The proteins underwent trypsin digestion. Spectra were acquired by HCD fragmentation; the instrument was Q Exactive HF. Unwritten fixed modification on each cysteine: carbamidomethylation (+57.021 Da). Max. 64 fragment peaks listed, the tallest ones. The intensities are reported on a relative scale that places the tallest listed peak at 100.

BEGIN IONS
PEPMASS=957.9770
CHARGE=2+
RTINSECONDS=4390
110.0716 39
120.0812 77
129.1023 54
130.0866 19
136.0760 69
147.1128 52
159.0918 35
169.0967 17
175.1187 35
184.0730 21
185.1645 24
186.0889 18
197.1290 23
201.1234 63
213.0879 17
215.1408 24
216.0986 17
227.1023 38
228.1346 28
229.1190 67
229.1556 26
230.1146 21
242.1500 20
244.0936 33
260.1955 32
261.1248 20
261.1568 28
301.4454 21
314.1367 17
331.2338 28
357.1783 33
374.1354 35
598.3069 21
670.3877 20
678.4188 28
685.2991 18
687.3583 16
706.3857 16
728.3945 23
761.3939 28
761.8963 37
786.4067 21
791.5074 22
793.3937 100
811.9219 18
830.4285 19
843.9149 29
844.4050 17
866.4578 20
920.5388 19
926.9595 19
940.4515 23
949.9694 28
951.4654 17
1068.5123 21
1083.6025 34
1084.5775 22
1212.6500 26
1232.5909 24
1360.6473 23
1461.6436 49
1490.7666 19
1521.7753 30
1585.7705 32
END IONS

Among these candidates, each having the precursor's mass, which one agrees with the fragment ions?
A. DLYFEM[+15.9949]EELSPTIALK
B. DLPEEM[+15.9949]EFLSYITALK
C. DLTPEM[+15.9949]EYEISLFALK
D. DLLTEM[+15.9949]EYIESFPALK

Answer: C, DLTPEM[+15.9949]EYEISLFALK. Matching b and y ions: 5 for A, 5 for B, 12 for C and 5 for D.

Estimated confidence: 0.99
Fragment ions:
y13++	793.3937
F immonium	120.0812
Y immonium	136.0760
b2+	229.1190
a2+	201.1234
y1-H2O+	129.1023
y1+	147.1128
y13-CH4SO++ isotope	761.8963
PEM[+15.9949] internal	374.1354
y9+	1083.6025
y2+	260.1955
y13+	1585.7705
y13-CH4SO+	1521.7753
y14++	843.9149
y6+	678.4188
y13-CH4SO++	761.3939
y3+	331.2338
y10+	1212.6500
y7+	791.5074
y10-NH3++	598.3069
y1-NH3+	130.0866
y8+	920.5388
b6-H2O+	685.2991
y14-CH4SO++	811.9219